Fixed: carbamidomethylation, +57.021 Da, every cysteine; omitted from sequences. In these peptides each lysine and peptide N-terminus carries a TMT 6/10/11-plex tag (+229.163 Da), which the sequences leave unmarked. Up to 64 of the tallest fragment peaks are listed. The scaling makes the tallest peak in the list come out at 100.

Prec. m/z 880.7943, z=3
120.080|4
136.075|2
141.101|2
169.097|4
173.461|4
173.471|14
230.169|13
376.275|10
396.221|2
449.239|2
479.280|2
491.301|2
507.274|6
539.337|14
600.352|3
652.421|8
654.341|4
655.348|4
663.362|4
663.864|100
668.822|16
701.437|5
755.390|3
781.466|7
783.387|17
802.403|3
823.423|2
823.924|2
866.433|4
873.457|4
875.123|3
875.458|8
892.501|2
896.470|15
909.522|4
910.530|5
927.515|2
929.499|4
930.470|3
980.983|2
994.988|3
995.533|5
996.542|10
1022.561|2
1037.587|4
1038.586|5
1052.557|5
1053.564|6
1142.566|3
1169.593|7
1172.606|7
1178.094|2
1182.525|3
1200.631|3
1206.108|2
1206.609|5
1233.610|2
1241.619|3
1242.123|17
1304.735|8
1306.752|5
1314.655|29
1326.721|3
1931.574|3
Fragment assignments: none made
Ranked matches: none found

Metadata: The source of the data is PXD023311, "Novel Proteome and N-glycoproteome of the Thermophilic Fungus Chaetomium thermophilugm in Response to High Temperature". The origin of the sample is Thermochaetoides thermophila. Sample conditions: strain: CGMCC 3.17990; material: mycelium; medium: CCM medium; time: 3 days growth; temperature: 30, 50 and 55 °C mixed in one TMT set; fraction: 4. The sample was digested using trypsin. Instrument and fragmentation method: Q Exactive Plus, HCD.